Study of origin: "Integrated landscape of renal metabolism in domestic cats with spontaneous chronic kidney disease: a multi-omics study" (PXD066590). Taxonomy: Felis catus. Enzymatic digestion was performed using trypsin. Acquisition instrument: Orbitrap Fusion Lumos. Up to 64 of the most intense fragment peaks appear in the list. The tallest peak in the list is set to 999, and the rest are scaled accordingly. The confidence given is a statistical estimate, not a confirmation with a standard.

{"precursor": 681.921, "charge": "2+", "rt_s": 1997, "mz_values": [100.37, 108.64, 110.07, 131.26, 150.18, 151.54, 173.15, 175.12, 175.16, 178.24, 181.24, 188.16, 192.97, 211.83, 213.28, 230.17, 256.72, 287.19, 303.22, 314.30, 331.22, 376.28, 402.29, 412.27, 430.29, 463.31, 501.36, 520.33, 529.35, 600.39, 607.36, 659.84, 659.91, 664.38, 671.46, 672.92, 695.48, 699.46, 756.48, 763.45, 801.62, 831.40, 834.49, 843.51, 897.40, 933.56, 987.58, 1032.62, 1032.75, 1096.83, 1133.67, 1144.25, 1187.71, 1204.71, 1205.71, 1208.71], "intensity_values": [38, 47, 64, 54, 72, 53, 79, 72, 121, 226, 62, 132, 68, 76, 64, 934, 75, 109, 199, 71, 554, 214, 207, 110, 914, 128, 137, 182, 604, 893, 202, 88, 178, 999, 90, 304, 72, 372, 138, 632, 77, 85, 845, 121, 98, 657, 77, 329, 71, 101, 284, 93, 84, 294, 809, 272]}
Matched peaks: cleaved tag at 230.17 | a1 at 303.22 | b1 at 331.22 | y1 at 376.28 | a2 at 402.29 | b2-H2O at 412.27 | b2 at 430.29 | y2 at 463.31 | a3 at 501.36 | y3 at 520.33 | b3 at 529.35 | b4 at 600.39 | y4 at 607.36 | y5 at 664.38 | a5 at 671.46 | precursor-H2O++ at 672.92 | b5 at 699.46 | b6 at 756.48 | y6 at 763.45 | y7 at 834.49 | b7 at 843.51 | y8 at 933.56 | y9 at 1032.62
Assignment: (tmt)-TVVAVGSGSK(tmt)
Confidence: very strong
Elemental formula: C54[13C]8H109N13[15N]2O18
Share of listed intensity explained: 70%
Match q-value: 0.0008
Source protein: 10 kDa heat shock protein, mitochondrial (A0ABI7YC17)
Specificity: one end was not made by the enzyme